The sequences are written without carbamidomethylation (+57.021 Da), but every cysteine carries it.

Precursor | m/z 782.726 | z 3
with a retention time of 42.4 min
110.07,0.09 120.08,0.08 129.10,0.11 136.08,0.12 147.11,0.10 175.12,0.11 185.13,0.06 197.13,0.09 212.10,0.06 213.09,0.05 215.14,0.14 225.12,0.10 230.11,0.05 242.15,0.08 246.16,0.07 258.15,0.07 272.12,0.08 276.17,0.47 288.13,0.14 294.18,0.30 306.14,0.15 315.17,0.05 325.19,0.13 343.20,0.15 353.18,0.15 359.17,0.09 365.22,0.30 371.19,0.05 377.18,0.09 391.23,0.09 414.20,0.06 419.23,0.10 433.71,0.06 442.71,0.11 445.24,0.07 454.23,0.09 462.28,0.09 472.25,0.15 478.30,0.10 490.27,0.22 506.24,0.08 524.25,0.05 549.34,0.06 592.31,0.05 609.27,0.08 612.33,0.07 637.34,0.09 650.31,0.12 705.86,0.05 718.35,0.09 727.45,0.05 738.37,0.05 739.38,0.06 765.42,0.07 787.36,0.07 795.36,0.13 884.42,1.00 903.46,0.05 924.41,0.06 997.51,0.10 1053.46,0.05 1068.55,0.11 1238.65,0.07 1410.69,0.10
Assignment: ELQTSTYLGN[Deamidated]GIAIPHGTTDTR
Match confidence: 85%
Formula: C100H160N28O37 | Calculated mass: 2345.1499 Da | Intensity explained: 48% | Bonds covered: 10 of 21 | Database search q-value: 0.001
Ion assignments: 884.42 is y8 | 276.17 is y2 | 353.18 is b3-H2O | 343.20 is a3 | 215.14 is a2 | 650.31 is y6 | 136.08 is immonium Y | 442.71 is y8^2 | 175.12 is y1 | 1068.55 is y10 | 1410.69 is y14 | 225.12 is b2-H2O | 997.51 is y9 | 110.07 is immonium H | 454.23 is b4-H2O | 242.15 is internal LQ | 609.27 is internal PHGTTD | 1238.65 is y12 | 787.36 is y7 | 433.71 is y8-H2O^2 | 185.13 is internal IA | 212.10 is internal QT-H2O | 230.11 is internal QT | 705.86 is y14^2 | 371.19 is b3

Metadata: The enzyme used for digestion was trypsin. Instrument used: Q Exactive. Fragmentation used: HCD.